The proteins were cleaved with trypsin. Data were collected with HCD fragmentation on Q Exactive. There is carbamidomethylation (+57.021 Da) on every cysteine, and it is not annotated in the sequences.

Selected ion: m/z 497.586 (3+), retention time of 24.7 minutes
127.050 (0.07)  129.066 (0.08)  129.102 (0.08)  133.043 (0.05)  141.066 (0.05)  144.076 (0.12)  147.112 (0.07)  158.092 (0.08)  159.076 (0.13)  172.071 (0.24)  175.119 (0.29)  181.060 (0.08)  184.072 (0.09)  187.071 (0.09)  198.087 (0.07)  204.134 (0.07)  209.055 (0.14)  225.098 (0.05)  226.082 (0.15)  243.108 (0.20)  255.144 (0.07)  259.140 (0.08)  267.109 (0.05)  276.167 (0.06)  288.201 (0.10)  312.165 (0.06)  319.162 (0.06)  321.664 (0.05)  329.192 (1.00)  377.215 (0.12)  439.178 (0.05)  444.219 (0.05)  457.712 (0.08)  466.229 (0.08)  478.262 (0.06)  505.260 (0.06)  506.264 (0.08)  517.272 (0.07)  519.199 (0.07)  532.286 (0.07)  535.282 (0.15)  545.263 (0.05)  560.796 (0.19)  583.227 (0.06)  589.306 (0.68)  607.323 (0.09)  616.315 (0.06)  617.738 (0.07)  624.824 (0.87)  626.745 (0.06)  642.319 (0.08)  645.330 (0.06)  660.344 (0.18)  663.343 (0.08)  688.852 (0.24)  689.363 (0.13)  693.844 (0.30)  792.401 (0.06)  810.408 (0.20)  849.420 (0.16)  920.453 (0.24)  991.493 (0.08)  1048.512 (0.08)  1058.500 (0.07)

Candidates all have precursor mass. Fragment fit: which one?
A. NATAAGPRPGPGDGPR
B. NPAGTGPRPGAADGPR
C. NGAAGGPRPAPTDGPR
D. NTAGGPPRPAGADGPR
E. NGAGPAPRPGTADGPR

C
Match counts for b and y ions: 4 for A, 4 for B, 15 for C, 4 for D and 9 for E.

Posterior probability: 99%
Matched peaks: 129.066 (internal GA); 144.076 (a2); 158.092 (y1-NH3); 172.071 (b2); 175.119 (y1); 225.098 (b3-H2O); 226.082 (b3-NH3); 243.108 (b3); 255.144 (y2-NH3); 312.165 (y3-NH3); 321.664 (y6²⁺); 329.192 (y3); 444.219 (y4); 532.286 (y10²⁺); 545.263 (y5); 560.796 (y11²⁺); 589.306 (y12²⁺); 616.315 (y13-NH3²⁺); 624.824 (y13²⁺); 642.319 (y6); 660.344 (y14²⁺); 688.852 (y15²⁺); 792.401 (y8-H2O); 810.408 (y8)